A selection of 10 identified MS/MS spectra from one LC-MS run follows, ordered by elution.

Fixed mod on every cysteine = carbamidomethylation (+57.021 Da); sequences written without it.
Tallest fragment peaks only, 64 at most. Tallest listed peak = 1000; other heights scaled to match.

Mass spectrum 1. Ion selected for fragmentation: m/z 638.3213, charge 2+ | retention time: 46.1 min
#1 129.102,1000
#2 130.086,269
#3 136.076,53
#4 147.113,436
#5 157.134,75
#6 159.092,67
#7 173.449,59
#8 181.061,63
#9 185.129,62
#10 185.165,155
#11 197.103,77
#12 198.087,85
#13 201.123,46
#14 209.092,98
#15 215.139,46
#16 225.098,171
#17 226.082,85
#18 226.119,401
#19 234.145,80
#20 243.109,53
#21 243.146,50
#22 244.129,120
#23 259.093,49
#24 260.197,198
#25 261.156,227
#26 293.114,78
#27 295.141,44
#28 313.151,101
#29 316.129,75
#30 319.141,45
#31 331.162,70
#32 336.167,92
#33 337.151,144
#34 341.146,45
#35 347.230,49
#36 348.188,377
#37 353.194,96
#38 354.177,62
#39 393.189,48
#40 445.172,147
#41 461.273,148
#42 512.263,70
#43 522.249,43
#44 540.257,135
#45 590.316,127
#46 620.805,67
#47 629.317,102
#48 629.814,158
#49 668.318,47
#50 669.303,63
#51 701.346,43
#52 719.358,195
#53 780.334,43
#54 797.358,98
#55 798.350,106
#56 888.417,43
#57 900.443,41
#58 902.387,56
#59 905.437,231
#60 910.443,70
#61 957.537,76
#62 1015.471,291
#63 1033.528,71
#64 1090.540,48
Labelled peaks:
| m/z | ion |
|---|---|
| 147.113 | y1 |
| 261.156 | y2 |
| 348.188 | y3 |
| 461.273 | y4 |
| 590.316 | y5 |
| 719.358 | y6 |
| 905.437 | y7 |
| 1033.528 | y8 |
| 243.109 | b2 |
| 129.102 | y1-18 |
| 130.086 | y1-17 |
| 243.146 | y2-18 |
| 244.129 | y2-17 |
| 331.162 | y3-17 |
| 701.346 | y6-18 |
| 888.417 | y7-17 |
| 225.098 | b2-18 |
| 226.082 | b2-17 |
| 353.194 | b3-18 |
| 354.177 | b3-17 |
| 540.257 | b4-17 |
| 668.318 | b5-18 |
| 669.303 | b5-17 |
| 797.358 | b6-18 |
| 798.350 | b6-17 |
| 910.443 | b7-18 |
| 629.317 | parent-18^2 |
| 629.814 | parent-17^2 |
| 201.123 | internal IS |
| 259.093 | internal EE |
| 316.129 | internal WE |
| 445.172 | internal WEE |
| 159.092 | Imm-W |
Rank 1: QNKWEEISNK 99%
Precursor error: +2.0 ppm
Intensity explained: 64%

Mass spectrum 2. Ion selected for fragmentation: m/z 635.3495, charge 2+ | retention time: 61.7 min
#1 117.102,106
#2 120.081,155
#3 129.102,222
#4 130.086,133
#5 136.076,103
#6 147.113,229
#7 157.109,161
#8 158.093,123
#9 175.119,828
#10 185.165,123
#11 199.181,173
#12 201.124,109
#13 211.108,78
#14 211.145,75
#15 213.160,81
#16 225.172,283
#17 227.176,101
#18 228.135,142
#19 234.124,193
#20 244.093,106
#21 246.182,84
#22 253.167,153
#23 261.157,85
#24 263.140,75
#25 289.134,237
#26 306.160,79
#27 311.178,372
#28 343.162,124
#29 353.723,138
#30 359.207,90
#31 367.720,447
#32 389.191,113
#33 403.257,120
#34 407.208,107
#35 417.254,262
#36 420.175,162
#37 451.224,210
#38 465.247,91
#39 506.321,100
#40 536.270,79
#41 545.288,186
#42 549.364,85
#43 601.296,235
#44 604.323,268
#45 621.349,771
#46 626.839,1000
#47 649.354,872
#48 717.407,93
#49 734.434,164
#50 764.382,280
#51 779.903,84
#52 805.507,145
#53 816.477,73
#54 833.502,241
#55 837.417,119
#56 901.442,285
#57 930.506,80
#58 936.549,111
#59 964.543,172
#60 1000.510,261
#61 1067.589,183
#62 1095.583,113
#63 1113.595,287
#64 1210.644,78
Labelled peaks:
| m/z | ion |
|---|---|
| 175.119 | y1 |
| 306.160 | y2 |
| 536.270 | y4 |
| 649.354 | y5 |
| 764.382 | y6 |
| 901.442 | y7 |
| 451.224 | y7^2 |
| 1000.510 | y8 |
| 1113.595 | y9 |
| 506.321 | b4 |
| 621.349 | b5 |
| 311.178 | b5^2 |
| 734.434 | b6 |
| 367.720 | b6^2 |
| 833.502 | b7 |
| 417.254 | b7^2 |
| 964.543 | b8 |
| 1095.583 | b9 |
| 157.109 | y1-18 |
| 158.093 | y1-17 |
| 289.134 | y2-17 |
| 420.175 | y3-17 |
| 253.167 | b2-17 |
| 604.323 | b5-17 |
| 717.407 | b6-17 |
| 359.207 | b6-17^2 |
| 816.477 | b7-17 |
| 805.507 | a7 |
| 936.549 | a8 |
| 1067.589 | a9 |
| 626.839 | parent-17^2 |
| 185.165 | internal LV-28 |
| 213.160 | internal LV |
| 465.247 | internal LVHD |
Rank 1: RLVHDLVMMR 99%
Precursor error: -0.1 ppm
Intensity explained: 69%
Protein's organism: Fusobacterium nucleatum

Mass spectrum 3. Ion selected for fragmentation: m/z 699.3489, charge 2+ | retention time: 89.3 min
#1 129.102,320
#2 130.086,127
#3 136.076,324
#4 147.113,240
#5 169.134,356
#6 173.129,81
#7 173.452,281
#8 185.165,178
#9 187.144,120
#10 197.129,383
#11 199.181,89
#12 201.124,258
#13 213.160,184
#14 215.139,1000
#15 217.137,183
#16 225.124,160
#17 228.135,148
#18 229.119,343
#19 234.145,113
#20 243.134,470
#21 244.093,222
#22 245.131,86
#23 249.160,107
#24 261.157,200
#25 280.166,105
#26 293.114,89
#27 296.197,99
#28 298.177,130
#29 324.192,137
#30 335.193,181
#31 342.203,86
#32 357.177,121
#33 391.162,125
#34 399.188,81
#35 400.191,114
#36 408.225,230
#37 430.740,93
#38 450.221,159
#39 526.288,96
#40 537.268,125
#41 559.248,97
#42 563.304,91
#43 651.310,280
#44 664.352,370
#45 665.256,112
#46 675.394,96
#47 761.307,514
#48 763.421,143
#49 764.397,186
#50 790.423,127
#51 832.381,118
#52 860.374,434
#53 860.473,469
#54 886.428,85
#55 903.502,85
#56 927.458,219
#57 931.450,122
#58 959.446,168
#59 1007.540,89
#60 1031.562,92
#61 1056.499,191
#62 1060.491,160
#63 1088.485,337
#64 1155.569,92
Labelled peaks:
| m/z | ion |
|---|---|
| 147.113 | y1 |
| 261.157 | y2 |
| 408.225 | y3 |
| 537.268 | y4 |
| 651.310 | y5 |
| 764.397 | y6 |
| 927.458 | y7 |
| 1056.499 | y8 |
| 1155.569 | y9 |
| 243.134 | b2 |
| 342.203 | b3 |
| 129.102 | y1-18 |
| 130.086 | y1-17 |
| 225.124 | b2-18 |
| 324.192 | b3-18 |
| 215.139 | a2 |
| 357.177 | internal INE |
| 391.162 | internal NEF |
| 136.076 | Imm-Y |
Rank 1: ELVEYINEFNK 99%
Precursor error: -3.0 ppm
Intensity explained: 37%
Protein's organism: Fusobacterium nucleatum

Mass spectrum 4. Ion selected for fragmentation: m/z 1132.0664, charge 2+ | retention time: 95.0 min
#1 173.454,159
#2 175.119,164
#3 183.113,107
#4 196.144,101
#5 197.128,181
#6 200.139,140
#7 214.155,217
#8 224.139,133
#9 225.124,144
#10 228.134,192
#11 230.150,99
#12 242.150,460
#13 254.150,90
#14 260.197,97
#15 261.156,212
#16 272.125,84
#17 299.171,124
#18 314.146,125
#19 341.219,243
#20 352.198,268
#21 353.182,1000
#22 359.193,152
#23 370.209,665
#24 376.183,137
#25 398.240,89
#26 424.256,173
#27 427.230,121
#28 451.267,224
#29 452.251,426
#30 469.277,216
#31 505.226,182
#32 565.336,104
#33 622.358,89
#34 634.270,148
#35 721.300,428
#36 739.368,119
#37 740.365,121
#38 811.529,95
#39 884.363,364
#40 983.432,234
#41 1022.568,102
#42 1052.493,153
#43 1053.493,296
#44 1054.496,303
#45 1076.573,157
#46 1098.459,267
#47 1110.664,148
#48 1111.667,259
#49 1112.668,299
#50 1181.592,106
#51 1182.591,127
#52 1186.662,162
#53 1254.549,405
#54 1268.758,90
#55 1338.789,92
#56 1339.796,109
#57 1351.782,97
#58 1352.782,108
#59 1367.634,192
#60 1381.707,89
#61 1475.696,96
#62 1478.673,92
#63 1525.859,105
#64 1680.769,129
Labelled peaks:
| m/z | ion |
|---|---|
| 261.156 | y2 |
| 376.183 | y3 |
| 505.226 | y4 |
| 634.270 | y5 |
| 721.300 | y6 |
| 884.363 | y7 |
| 983.432 | y8 |
| 1098.459 | y9 |
| 1254.549 | y11 |
| 1367.634 | y12 |
| 1680.769 | y15 |
| 242.150 | b2 |
| 370.209 | b3 |
| 469.277 | b4 |
| 1478.673 | y13-17 |
| 224.139 | b2-18 |
| 225.124 | b2-17 |
| 352.198 | b3-18 |
| 353.182 | b3-17 |
| 451.267 | b4-18 |
| 452.251 | b4-17 |
| 565.336 | b5-17 |
| 622.358 | b6-17 |
| 214.155 | a2 |
| 200.139 | internal QV-28 |
| 228.134 | internal QV |
| 272.125 | internal GVD |
| 299.171 | internal LGQ |
| 314.146 | internal GQQ |
| 341.219 | internal LQV |
| 398.240 | internal QVLG |
| 427.230 | internal LGQQ |
Rank 1: QLQVLGQQIGVDVYSEEDNK with an M+1 precursor 90%
Intensity explained: 63%

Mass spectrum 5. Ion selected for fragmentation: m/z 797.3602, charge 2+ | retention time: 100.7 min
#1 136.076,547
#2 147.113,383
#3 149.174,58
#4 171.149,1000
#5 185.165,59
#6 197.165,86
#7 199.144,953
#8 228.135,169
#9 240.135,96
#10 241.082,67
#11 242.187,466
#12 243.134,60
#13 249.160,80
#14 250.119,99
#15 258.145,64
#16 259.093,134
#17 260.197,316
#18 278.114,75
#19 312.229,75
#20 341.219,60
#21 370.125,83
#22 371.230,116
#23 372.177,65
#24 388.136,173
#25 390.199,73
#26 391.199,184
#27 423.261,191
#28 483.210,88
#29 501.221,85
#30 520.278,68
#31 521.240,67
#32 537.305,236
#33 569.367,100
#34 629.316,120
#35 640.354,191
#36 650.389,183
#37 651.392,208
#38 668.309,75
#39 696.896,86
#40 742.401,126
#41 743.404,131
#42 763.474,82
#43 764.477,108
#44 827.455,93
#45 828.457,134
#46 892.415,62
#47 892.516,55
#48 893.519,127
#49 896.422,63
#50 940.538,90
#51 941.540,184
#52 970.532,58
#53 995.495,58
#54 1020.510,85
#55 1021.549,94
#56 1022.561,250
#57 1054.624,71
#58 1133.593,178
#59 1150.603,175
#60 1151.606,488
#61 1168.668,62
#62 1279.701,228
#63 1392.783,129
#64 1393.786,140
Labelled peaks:
| m/z | ion |
|---|---|
| 147.113 | y1 |
| 390.199 | y3 |
| 521.240 | y4 |
| 668.309 | y5 |
| 896.422 | y7 |
| 995.495 | y8 |
| 258.145 | y2-18 |
Rank 1: [-17.0265]-QVADDSVEVFMNEK 90%
Precursor error: +1.9 ppm
Intensity explained: 7%
Protein's organism: Fusobacterium nucleatum

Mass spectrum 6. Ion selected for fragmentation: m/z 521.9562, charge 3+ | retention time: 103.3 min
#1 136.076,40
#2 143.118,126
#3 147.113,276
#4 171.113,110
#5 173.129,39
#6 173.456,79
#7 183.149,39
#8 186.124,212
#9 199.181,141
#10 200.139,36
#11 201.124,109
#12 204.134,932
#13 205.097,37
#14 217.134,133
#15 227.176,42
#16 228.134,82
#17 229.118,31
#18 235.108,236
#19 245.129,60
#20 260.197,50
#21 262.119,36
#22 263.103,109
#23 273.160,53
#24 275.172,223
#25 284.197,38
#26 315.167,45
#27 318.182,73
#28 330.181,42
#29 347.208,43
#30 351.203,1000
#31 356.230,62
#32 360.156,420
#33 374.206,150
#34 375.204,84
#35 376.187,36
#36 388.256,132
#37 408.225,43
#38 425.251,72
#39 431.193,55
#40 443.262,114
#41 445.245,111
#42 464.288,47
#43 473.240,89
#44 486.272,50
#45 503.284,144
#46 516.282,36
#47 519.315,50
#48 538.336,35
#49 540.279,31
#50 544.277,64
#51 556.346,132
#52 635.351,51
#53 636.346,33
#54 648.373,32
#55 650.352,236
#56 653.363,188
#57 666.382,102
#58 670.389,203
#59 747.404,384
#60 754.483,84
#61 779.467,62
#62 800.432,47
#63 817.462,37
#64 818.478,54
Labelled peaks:
| m/z | ion |
|---|---|
| 147.113 | y1 |
| 204.134 | y2 |
| 275.172 | y3 |
| 388.256 | y4 |
| 503.284 | y5 |
| 650.352 | y6 |
| 747.404 | y7 |
| 374.206 | y7^2 |
| 356.230 | b3 |
| 443.262 | b4 |
| 556.346 | b5 |
| 670.389 | b6 |
| 817.462 | b7 |
| 186.124 | y2-18 |
| 425.251 | b4-18 |
| 538.336 | b5-18 |
| 653.363 | b6-17 |
| 800.432 | b7-17 |
| 636.346 | b11-18^2 |
| 516.282 | parent-17^3 |
| 173.129 | internal IS-28 |
| 200.139 | internal NI-28 |
| 201.124 | internal IS |
| 217.134 | internal FP-28 |
| 228.134 | internal NI |
| 229.118 | internal DI |
| 235.108 | internal FD-28 |
| 245.129 | internal FP |
| 262.119 | internal NF |
| 263.103 | internal FD |
| 315.167 | internal NIS |
| 360.156 | internal PFD |
| 375.204 | internal LNF |
| 376.187 | internal FDI |
| 473.240 | internal PFDI |
| 544.277 | internal PFDIA |
Rank 1: KNISLNFPFDIAGK 99%
Precursor error: +0.7 ppm
Intensity explained: 66%
Protein's organism: Fusobacterium nucleatum

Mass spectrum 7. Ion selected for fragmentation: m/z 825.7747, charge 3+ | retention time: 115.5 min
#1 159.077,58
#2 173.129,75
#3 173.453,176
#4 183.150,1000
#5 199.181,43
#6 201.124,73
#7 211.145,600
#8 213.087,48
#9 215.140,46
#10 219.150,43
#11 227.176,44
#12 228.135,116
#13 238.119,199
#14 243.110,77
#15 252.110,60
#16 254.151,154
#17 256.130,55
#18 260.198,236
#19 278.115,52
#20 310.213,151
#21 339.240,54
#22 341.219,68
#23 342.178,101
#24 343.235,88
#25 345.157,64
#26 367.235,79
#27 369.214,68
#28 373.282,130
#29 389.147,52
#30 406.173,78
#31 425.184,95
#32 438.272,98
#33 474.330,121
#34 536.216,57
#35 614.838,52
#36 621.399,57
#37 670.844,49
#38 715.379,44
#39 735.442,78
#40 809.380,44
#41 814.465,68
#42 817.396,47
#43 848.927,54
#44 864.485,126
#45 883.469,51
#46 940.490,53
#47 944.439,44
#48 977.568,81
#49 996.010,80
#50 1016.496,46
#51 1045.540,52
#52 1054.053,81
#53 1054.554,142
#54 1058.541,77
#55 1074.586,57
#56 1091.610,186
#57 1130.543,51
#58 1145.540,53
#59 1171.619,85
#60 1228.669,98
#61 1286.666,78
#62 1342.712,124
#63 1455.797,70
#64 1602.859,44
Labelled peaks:
| m/z | ion |
|---|---|
| 260.198 | y2 |
| 373.282 | y3 |
| 474.330 | y4 |
| 621.399 | y5 |
| 735.442 | y6 |
| 864.485 | y7 |
| 977.568 | y8 |
| 1091.610 | y9 |
| 1228.669 | y10 |
| 614.838 | y10^2 |
| 1342.712 | y11 |
| 1455.797 | y12 |
| 1602.859 | y13 |
| 883.469 | y14^2 |
| 940.490 | y15^2 |
| 1054.053 | y17^2 |
| 159.077 | b2 |
| 256.130 | b3 |
| 369.214 | b4 |
| 1074.586 | y9-17 |
| 996.010 | y16-17^2 |
| 1045.540 | y17-17^2 |
| 238.119 | b3-18 |
| 228.135 | a3 |
| 341.219 | a4 |
| 310.213 | internal PIV |
| 342.178 | internal VQN |
| 406.173 | internal QNY |
| 425.184 | internal NYF |
| 438.272 | internal PIVQ |
| 715.379 | internal PIVQNY |
| 1054.554 | y17^2+i |
Rank 1: GTPIVQNYFLNHNIENFTLLK 99%
Precursor error: +2.6 ppm
Intensity explained: 46%
Protein's organism: Fusobacterium nucleatum

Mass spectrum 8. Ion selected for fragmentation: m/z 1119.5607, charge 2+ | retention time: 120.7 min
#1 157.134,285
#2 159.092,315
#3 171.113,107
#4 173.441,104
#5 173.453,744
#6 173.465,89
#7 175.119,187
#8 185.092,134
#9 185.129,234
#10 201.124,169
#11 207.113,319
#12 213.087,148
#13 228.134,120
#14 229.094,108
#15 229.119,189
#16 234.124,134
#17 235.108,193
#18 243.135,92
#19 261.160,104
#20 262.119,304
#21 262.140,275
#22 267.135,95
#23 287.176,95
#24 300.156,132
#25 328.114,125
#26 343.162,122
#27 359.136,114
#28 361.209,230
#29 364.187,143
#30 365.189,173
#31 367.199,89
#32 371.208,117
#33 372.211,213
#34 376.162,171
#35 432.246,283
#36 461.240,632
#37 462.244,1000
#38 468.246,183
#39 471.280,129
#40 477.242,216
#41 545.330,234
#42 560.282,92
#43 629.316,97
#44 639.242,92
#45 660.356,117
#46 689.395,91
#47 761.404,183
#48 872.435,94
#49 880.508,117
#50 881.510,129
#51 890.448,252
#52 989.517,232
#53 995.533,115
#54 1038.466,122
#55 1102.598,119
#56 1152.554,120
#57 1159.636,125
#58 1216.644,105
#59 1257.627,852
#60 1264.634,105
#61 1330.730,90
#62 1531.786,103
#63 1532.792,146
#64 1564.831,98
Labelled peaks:
| m/z | ion |
|---|---|
| 262.140 | y2 |
| 361.209 | y3 |
| 432.246 | y4 |
| 545.330 | y5 |
| 660.356 | y6 |
| 761.404 | y7 |
| 890.448 | y8 |
| 989.517 | y9 |
| 1102.598 | y10 |
| 1216.644 | y11 |
| 1531.786 | y14 |
| 185.129 | b2 |
| 560.282 | b5 |
| 872.435 | y8-18 |
| 157.134 | a2 |
| 300.156 | internal DLA |
| 343.162 | internal DLN |
| 376.162 | internal FNN |
| 1532.792 | y14+i |
Rank 1: AIFNNFSDLNLVETDLAVDK 90%
Precursor error: -6.6 ppm
Intensity explained: 27%
Protein's organism: Fusobacterium nucleatum

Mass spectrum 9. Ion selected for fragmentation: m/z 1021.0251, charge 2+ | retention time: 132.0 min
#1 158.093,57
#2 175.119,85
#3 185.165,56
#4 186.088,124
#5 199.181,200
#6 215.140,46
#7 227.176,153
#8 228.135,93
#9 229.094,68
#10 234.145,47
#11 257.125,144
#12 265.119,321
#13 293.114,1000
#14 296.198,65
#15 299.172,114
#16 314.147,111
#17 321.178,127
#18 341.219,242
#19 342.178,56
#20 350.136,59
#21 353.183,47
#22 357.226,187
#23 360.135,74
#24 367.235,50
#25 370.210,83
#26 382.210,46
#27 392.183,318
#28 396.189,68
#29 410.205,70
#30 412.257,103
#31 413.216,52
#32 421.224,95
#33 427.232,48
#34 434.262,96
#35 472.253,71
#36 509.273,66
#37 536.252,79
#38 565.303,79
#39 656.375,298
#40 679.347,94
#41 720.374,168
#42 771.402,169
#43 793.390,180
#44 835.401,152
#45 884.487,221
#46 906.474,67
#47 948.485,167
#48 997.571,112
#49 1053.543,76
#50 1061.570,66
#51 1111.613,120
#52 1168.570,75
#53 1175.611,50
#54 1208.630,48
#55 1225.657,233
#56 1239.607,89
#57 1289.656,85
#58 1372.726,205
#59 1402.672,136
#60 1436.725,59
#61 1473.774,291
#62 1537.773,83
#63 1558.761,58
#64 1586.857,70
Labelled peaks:
| m/z | ion |
|---|---|
| 234.145 | y2 |
| 321.178 | y3 |
| 434.262 | y4 |
| 565.303 | y5 |
| 679.347 | y6 |
| 793.390 | y7 |
| 906.474 | y8 |
| 1053.543 | y9 |
| 1168.570 | y10 |
| 1239.607 | y11 |
| 1402.672 | y12 |
| 1558.761 | y14 |
| 227.176 | b2 |
| 341.219 | b3 |
| 412.257 | b4 |
| 199.181 | a2 |
| 228.135 | internal AGV |
| 257.125 | internal NAA |
| 299.172 | internal INA |
| 314.147 | internal NAAG |
| 342.178 | internal INN |
| 350.136 | internal YAD |
| 360.135 | internal NNM |
| 370.210 | internal INAA |
Rank 1: LINAAGVYADFINNMLSSK 99%
Precursor error: +0.3 ppm
Intensity explained: 31%
Protein's organism: Fusobacterium nucleatum

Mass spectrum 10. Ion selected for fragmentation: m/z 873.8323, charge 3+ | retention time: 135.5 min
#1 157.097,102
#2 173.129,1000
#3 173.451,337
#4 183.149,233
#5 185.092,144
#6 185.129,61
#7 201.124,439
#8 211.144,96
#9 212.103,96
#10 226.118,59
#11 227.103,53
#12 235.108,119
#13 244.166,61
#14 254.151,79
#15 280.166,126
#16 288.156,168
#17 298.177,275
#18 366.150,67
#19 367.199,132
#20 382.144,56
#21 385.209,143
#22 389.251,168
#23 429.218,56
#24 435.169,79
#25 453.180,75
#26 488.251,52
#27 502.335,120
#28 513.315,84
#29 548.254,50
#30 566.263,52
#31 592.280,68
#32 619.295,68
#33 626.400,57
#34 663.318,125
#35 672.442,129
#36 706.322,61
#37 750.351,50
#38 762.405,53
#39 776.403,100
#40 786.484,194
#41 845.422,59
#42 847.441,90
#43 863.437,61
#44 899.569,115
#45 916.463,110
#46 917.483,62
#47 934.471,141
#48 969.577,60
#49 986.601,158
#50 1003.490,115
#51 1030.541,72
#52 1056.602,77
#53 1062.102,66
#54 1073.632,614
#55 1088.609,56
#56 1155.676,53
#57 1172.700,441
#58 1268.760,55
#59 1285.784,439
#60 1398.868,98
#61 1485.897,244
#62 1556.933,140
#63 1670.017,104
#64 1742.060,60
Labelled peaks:
| m/z | ion |
|---|---|
| 389.251 | y3 |
| 502.335 | y4 |
| 672.442 | y6 |
| 786.484 | y7 |
| 899.569 | y8 |
| 986.601 | y9 |
| 1073.632 | y10 |
| 1172.700 | y11 |
| 1285.784 | y12 |
| 1398.868 | y13 |
| 1485.897 | y14 |
| 1556.933 | y15 |
| 1670.017 | y16 |
| 201.124 | b2 |
| 288.156 | b3 |
| 385.209 | b4 |
| 969.577 | y9-17 |
| 1056.602 | y10-17 |
| 1155.676 | y11-17 |
| 1268.760 | y12-17 |
| 367.199 | b4-18 |
| 173.129 | a2 |
| 157.097 | internal SP-28 |
| 183.149 | internal PL-28 |
| 185.092 | internal SP |
| 185.129 | internal AL |
| 211.144 | internal PL |
| 235.108 | internal YA |
| 280.166 | internal ISP-18 |
| 298.177 | internal ISP |
| 366.150 | internal MYA |
| 382.144 | internal SMY |
| 429.218 | internal PLSM |
| 453.180 | internal SMYA |
| 592.280 | internal PLSMY |
| 663.318 | internal PLSMYA |
Rank 1: SISPLSMYALASILVSSLNGLINKK 99%
Precursor error: +1.3 ppm
Intensity explained: 75%
Protein's organism: Fusobacterium nucleatum

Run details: Organism of origin: Fusobacterium nucleatum subsp. nucleatum ATCC 23726. Digestion was done with trypsin. Setup: Orbitrap Fusion, HCD.